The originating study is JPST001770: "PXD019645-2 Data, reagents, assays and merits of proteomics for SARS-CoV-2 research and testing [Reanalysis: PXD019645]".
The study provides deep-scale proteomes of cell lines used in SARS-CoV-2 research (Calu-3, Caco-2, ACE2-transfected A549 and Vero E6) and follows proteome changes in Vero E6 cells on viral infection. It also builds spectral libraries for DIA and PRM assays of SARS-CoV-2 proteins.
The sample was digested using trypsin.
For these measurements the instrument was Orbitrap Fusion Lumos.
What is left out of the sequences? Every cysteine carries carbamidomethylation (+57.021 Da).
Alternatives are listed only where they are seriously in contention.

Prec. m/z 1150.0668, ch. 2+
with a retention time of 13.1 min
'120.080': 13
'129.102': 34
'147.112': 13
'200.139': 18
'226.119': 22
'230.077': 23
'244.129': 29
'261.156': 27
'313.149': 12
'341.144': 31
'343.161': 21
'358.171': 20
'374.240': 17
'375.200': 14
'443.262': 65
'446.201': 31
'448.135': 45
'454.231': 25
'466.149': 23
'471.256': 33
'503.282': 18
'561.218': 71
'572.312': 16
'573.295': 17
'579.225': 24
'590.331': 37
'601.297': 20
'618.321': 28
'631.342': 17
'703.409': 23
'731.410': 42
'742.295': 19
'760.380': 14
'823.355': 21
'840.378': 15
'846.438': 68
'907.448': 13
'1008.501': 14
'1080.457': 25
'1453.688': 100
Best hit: KDNIFIDPGYQTFEQELNK [0.99]
Modifications: none
Formula: C104H155N25O34
Monoisotopic mass: 2298.1168 Da
Backbone bonds with an ion: 14 of 18
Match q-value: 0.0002
Measured neutral mass: 2298.119 Da
Peak annotations:
mz,ion
1453.688,y12
846.438,b7
443.262,a4
731.410,b6
590.331,a5
129.102,y1-H2O
471.256,b4
446.201,int PGYQ
341.144,b3-NH3
244.129,b2
618.321,b5
261.156,y2
454.231,b4-NH3
230.077,int DN
703.409,a6
226.119,b2-H2O
343.161,int DNI
358.171,b3
601.297,b5-NH3
503.282,y4
374.240,y3
573.295,b10-H2O++
631.342,y5
375.200,int NIF
760.380,y6
1008.501,y8
907.448,y7
120.080,immonium F
147.112,y1